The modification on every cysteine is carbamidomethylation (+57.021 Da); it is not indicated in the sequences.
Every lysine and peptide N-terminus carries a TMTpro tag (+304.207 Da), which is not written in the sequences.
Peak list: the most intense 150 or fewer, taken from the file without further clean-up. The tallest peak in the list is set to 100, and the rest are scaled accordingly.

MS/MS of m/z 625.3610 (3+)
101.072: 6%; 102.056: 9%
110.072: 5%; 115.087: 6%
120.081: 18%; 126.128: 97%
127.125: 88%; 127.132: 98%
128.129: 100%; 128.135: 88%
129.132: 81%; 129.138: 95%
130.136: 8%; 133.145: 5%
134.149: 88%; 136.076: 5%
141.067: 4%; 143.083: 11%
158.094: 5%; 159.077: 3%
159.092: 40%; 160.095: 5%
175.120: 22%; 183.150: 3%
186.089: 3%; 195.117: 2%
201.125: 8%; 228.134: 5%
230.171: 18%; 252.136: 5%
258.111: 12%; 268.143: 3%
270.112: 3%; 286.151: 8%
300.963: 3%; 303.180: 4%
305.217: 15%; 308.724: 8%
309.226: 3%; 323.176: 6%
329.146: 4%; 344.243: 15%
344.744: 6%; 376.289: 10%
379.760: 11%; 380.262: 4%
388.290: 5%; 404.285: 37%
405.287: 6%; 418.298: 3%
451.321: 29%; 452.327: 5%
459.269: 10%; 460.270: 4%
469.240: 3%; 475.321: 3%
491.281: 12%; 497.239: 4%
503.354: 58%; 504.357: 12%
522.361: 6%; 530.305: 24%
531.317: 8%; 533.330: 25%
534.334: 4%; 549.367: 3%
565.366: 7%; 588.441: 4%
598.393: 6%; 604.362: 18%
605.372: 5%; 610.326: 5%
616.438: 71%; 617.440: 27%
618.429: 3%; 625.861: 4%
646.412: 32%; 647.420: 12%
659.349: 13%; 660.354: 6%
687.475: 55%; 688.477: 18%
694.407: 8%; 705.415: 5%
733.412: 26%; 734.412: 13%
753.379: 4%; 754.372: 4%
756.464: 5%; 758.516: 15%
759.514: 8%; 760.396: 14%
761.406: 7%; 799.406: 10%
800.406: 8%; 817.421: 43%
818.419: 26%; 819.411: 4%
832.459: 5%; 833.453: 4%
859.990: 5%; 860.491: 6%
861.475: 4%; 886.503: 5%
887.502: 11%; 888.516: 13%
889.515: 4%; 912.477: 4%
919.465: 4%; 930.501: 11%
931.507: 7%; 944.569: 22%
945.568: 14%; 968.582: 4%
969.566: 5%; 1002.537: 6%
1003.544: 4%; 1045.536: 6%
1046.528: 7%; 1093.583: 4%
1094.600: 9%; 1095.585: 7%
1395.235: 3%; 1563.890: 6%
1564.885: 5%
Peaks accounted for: y1+ +R at 175.120 | y2+ +Q at 303.180 | y4+ +GV at 459.269 | y5+ +A at 530.305 | y6+ +E at 659.349 | y7+ +T at 760.396 | y8+ +G at 817.421 | y9+ +L at 930.501 | y10+ +D at 1045.536 | b1+ +V at 404.285 | b2+ +V at 503.354 | b3+ +L at 616.438 | b4+ +A at 687.475 | b5+ +A at 758.516 | b7+ +AD at 944.569 | y1-NH3+ at 158.094 | y2-NH3+ at 286.151 | y8-H2O+ at 799.406 | a1+ at 376.289 | a3+ at 588.441 | internal AA-CO at 115.087 | internal GT-H2O at 141.067 | internal AA at 143.083 | internal GT at 159.077 | internal VQ at 228.134 | internal AAD at 258.111 | internal AAAD at 329.146 | immonium Q at 101.072 | immonium E at 102.056 | cleaved tag at 305.217 | reporter ion at 126.128 | reporter ion at 127.125 | reporter ion at 127.132 | reporter ion at 128.129 | reporter ion at 128.135 | reporter ion at 129.132 | reporter ion at 129.138 | reporter ion at 130.136 | reporter ion at 133.145 | reporter ion at 134.149 | b1+ M+1 at 405.287 | y4+ M+1 at 460.270 | b2+ M+1 at 504.357 | b3+ M+1 at 617.440 | y6+ M+1 at 660.354 | b4+ M+1 at 688.477 | b5+ M+1 at 759.514 | y7+ M+1 at 761.406 | y8-H2O+ M+1 at 800.406 | y8+ M+1 at 818.419 | y9+ M+1 at 931.507 | b7+ M+1 at 945.568
Suggested sequence: VVLAAADLGTEAGVQR - very strong
Mods: only the fixed ones
Formula: C75[13C]7H141N21[15N]2O26
Calculated mass: 1873.0594 Da
Bond coverage: 14 of 15
Protein match: Sepiapterin reductase (Spr, Q64105)
Residues: 64-79
Protein's organism: Mus musculus
Order not shown by the fragments: G13-V14

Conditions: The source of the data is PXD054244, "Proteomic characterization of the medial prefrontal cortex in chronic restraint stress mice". In terms of species, the sample is from Mus musculus. Sample details: material: medial prefrontal cortex. The digestion used trypsin. For these measurements the instrument was Orbitrap Fusion Lumos.